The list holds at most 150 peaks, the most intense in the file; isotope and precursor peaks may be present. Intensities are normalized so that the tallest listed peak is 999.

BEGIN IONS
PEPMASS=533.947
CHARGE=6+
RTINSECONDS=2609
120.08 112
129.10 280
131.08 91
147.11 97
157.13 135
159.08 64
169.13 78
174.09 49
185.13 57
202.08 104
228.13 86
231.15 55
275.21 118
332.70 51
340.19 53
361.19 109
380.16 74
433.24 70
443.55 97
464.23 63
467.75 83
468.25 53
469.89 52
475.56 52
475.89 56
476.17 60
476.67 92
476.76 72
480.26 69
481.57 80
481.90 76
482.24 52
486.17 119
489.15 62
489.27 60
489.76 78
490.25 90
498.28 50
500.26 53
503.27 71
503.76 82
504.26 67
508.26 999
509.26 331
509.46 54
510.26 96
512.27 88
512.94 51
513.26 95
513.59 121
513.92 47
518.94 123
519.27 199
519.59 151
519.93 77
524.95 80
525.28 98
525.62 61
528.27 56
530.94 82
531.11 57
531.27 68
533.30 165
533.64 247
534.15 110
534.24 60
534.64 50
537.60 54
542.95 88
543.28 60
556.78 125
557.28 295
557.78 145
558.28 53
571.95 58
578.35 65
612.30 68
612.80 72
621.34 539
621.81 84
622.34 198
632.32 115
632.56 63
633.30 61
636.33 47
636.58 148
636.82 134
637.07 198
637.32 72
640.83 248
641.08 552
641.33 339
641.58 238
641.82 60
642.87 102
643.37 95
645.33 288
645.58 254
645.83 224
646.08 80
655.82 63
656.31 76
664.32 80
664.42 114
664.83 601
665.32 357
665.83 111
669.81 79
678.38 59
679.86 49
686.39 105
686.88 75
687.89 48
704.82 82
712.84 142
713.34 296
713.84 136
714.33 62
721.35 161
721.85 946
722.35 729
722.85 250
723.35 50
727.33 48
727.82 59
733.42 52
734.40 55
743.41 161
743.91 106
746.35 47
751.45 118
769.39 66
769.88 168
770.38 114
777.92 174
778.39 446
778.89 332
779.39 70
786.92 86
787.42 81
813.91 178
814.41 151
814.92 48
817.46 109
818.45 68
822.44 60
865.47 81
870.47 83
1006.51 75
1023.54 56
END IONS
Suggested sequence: KTMFLPVKPLESNSALNSQNEHTEVQ(deam)KK
Estimated probability: 80%
Could also be: KTMFLPVKPLESNSALNSQN(deam)EHTEVQKK, probability 5%; another sequence or form, probability 15%
Same sequence; the site is what is uncertain.
Source protein: Pre-mRNA-splicing factor cwf28 (cwf28, O43031) | Position in protein: 247-274 | Organism: Schizosaccharomyces pombe | Precursor neutral mass: 3197.638 Da
Fragment matches (best match):
imm. F: 120.08
y1-H2O: 129.10
int(SA-CO): 131.08
y1: 147.11
int(AL-CO): 157.13
int(SA): 159.08
int(SN-CO): 174.09
int(AL): 185.13
int(SN): 202.08
int(LN): 228.13
y2: 275.21
int(PLE): 340.19
b3: 361.19
int(TMF): 380.16
y11^3: 443.55
a4: 480.26
y12^3: 481.57
y12^3 13C: 481.90
y12^3 13C2: 482.24
b4-H2O: 490.25
y8^2: 500.26
b4: 508.26
b4 13C: 509.26
b4 13C2: 510.26
b14^3: 524.95
p-H2O^6: 530.94
p-NH3^6: 531.11
y14^3: 542.95
y14^3 13C: 543.28
y9^2: 557.28
y9^2 13C: 557.78
y9^2 13C2: 558.28
y15^3: 571.95
b10^2: 578.35
y10-H2O^2: 612.30
y10-NH3^2: 612.80
b5: 621.34
b5 13C: 622.34
b11^2: 642.87
b11^2 13C: 643.37
y11-H2O^2: 655.82
y11-NH3^2: 656.31
y11^2: 664.83
y11^2 13C: 665.32
y11^2 13C2: 665.83
b12^2: 686.39
y12-H2O^2: 712.84
y12-NH3^2: 713.34
y12-NH3^2 13C: 713.84
y12^2: 721.85
y12^2 13C: 722.35
y12^2 13C2: 722.85
y12^2 13C3: 723.35
y6: 733.42
b13-H2O^2: 734.40
b13^2: 743.41
b13^2 13C: 743.91
y13-H2O^2: 769.39
y13-NH3^2: 769.88
y13-NH3^2 13C: 770.38
b14-H2O^2: 777.92
y13^2: 778.39
y13^2 13C: 778.89
b14^2: 786.92
b14^2 13C: 787.42
y14^2: 813.91
y14^2 13C: 814.41
b7: 817.46
b15^2: 822.44
y7: 870.47

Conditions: In terms of species, the sample is from Schizosaccharomyces pombe. Conditions of this sample: strain: h- cwf28-TAP::KanMX4; genotype: Cwf28 C-terminally TAP-tagged; material: tandem affinity purification eluate from cells; treatment: bait: Cwf28-TAP; medium: YE + 5S, 32 °C; extract: tandem affinity purification, tryptic digest. enzyme=trypsin. Recorded with HCD fragmentation (instrument: LTQ Orbitrap Elite).